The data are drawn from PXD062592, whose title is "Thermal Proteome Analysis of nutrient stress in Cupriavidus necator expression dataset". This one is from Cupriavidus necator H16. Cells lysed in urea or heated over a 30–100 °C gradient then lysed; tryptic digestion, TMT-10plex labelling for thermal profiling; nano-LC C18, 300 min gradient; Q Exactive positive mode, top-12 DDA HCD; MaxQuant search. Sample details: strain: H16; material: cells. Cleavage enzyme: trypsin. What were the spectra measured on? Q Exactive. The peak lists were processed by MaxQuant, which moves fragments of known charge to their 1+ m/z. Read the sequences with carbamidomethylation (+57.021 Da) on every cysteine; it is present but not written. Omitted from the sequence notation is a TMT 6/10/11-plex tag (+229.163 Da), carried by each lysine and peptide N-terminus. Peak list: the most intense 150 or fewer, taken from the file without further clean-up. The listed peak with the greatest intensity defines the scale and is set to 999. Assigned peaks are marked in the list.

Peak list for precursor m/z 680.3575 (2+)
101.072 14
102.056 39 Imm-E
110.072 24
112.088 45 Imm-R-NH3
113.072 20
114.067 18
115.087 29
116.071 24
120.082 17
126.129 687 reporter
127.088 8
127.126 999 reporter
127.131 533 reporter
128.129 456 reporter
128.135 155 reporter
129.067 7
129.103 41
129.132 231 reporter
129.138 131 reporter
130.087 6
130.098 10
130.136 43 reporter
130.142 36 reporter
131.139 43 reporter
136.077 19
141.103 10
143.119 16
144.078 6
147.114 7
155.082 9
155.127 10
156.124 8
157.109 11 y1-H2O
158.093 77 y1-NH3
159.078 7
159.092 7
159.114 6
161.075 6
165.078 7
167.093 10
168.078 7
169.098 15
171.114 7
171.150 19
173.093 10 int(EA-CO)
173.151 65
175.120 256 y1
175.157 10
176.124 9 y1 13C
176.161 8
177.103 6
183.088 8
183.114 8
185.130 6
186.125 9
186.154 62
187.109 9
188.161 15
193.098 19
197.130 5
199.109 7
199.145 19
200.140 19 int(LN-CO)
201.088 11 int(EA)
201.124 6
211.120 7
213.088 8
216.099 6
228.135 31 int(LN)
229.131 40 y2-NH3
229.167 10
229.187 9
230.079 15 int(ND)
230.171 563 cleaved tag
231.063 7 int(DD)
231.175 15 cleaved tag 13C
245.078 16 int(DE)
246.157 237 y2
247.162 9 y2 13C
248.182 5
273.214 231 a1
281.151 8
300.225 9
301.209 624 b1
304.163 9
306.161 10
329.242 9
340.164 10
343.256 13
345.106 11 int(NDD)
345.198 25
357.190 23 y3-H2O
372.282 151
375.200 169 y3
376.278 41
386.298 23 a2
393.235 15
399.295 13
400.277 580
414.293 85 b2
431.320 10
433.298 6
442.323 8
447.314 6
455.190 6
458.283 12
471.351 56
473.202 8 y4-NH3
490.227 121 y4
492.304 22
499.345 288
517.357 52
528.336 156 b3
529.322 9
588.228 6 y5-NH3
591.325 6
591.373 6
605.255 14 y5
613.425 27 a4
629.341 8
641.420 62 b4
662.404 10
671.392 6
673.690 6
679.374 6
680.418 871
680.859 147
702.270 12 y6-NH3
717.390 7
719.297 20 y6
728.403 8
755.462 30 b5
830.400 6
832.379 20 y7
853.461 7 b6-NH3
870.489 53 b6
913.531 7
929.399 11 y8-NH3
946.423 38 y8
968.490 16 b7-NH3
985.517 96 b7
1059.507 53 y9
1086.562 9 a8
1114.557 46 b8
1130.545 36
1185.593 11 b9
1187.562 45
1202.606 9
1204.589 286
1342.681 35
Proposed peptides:
1) ALNINDDEAR 0.99
Modifications: only the fixed ones
Molecular formula: C53[13C]4H95N16[15N]O21
Theoretical neutral mass: 1358.6993 Da
Intensity explained: 65%
Organism: Cupriavidus necator